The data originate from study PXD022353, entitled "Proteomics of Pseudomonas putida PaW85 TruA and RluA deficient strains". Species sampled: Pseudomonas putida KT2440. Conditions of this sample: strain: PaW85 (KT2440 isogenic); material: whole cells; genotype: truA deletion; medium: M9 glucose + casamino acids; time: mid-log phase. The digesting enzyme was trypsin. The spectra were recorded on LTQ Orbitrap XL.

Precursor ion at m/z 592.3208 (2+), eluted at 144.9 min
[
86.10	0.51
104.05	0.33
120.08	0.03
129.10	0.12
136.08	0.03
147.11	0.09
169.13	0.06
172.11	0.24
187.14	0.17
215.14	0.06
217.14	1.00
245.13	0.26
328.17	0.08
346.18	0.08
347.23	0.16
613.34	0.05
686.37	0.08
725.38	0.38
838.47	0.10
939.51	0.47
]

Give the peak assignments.
m/z 147.11: y1 +K
m/z 347.23: y3 +LS
m/z 725.38: y6 +YNT
m/z 838.47: y7 +I
m/z 939.51: y8 +T
m/z 245.13: b2 +ML
m/z 346.18: b3 +T
m/z 129.10: y1-H2O
m/z 328.17: b3-H2O
m/z 217.14: a2
m/z 187.14: LT-CO internal
m/z 215.14: LT internal
m/z 86.10: immonium L/I
m/z 104.05: immonium M
m/z 136.08: immonium Y

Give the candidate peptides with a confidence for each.
1) MLTIYNTLSK [confident]

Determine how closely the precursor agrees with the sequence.
Error -4.1 ppm vs. calculated m/z 592.3232.

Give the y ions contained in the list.
y1, y3, y6, y7 and y8.